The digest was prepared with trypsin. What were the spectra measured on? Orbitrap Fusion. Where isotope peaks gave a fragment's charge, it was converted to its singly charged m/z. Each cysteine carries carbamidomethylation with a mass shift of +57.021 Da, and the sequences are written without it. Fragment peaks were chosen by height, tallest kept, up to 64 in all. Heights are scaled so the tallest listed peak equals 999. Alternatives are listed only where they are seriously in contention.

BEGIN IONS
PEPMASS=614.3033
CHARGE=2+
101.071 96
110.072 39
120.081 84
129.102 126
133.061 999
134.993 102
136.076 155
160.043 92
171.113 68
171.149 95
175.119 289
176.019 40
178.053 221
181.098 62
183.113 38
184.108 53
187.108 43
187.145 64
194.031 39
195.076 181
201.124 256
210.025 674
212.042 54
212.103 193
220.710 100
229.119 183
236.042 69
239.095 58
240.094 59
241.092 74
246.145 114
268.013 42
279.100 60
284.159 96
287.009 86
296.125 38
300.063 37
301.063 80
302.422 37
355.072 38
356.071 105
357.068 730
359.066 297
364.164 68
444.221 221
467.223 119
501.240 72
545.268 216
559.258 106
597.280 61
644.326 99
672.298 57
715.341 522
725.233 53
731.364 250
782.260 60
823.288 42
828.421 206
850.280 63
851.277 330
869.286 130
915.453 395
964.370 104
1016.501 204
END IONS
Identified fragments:
y(1)	175.119
y(3)	467.223
y(5)	715.341
y(6)	828.421
y(7)	915.453
y(8)	1016.501
b(2)	212.103
b(2)-NH3	195.076
b(3)-NH3	296.125
b(6)-NH3	597.280
a(2)	184.108
imm(F)	120.081
imm(Y)	136.076
Candidate: NPTSITFYER
Match confidence: high
Elemental formula: C55H82N14O18; Share of listed intensity explained: 26%; Bonds covered: 6 of 9; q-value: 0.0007; Observed mass: 1226.592 Da; Order not shown by the fragments: N1-P2, T6-F7, Y8-E9